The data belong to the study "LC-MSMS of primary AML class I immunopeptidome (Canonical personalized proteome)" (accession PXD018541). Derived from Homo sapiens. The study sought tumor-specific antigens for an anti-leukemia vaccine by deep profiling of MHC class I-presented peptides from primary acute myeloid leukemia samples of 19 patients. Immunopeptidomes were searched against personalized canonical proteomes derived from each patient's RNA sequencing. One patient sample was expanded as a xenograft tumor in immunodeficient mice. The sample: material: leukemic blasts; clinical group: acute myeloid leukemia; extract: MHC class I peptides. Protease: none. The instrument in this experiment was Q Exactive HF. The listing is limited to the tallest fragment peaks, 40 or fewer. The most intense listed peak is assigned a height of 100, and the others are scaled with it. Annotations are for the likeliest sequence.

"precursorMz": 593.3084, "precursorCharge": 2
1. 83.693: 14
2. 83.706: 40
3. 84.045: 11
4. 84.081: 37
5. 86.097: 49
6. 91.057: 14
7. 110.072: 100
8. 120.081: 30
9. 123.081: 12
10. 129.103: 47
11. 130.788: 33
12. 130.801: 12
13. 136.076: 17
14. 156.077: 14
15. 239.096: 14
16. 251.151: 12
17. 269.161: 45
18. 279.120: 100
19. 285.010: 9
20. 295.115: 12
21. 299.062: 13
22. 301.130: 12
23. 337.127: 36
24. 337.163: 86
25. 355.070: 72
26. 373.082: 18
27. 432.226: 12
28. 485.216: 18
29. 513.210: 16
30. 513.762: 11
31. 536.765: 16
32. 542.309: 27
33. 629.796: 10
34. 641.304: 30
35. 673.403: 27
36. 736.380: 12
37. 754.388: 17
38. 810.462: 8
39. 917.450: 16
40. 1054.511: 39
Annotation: y2 269.161, y3 432.226, y5 673.403, y6 810.462, b4 513.210, b5 641.304, b6 754.388, b7 917.450, b8 1054.511, y2-H2O 251.151, b6-H2O 736.380, a1 84.045, a4 485.216, internal HKIY 542.309, imm. K-NH3 84.081, imm. L/I 86.097, imm. H 110.072, imm. Y 136.076
Proposed sequence: (pyro)-QYTHKIYHL
Chance of being right: 99%
Formula: C57H80N14O14
Theoretical neutral mass: 1184.5978 Da
Share of listed intensity explained: 44%
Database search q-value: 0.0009
Residues the ladder does not order: Q1-T3